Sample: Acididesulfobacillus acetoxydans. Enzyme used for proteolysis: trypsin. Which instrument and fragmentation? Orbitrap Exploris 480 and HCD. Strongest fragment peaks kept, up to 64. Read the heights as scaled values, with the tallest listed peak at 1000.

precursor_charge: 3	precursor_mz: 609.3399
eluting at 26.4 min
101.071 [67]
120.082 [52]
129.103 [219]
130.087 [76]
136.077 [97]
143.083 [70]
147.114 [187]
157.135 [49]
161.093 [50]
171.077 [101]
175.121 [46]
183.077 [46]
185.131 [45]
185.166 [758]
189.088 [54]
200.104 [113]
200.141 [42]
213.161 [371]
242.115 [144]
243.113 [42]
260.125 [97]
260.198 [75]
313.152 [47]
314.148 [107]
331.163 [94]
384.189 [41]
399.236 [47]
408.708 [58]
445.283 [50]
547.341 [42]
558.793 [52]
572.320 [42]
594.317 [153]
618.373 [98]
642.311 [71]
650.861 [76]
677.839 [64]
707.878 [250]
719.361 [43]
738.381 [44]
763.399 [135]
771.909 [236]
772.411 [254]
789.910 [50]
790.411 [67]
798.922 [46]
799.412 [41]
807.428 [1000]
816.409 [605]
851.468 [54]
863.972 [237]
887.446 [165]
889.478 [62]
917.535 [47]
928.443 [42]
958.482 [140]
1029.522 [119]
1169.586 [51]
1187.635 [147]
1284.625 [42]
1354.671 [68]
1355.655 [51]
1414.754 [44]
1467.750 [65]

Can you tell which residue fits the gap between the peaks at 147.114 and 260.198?
Gap of 113.084 observed, consistent with residue mass 113.084 for leucine or isoleucine (L/I).

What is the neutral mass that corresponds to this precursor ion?
Computed: 1824.998 Da. Method: (m/z − 1.00728) × 3.

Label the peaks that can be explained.
101.071  imm Q
129.103  y1-18
130.087  y1-17
143.083  int AA
147.114  y1
157.135  int LA-28
185.131  int LA
185.166  a2
200.104  int AQ
213.161  b2
260.198  y2
314.148  int AQN
445.283  y4
558.793  y9^2
594.317  y10^2
650.861  y11^2
707.878  y12^2
763.399  y13-17^2
771.909  y13^2
772.411  y13^2 iso1
798.922  y14-17^2
807.428  y14^2
863.972  y15^2
1187.635  y10
1414.754  y12

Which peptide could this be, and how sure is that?
* VLAQNIAAERWENAIK (very high, 99%)
Probable co-eluting peptide: STAAAPSYFFR (2+, m/z 609.30): y1 175.121, b2 189.088, b3 260.125, b4 331.163, y5 719.361, y6 816.409, y7 887.446, y8 958.482, y9 1029.522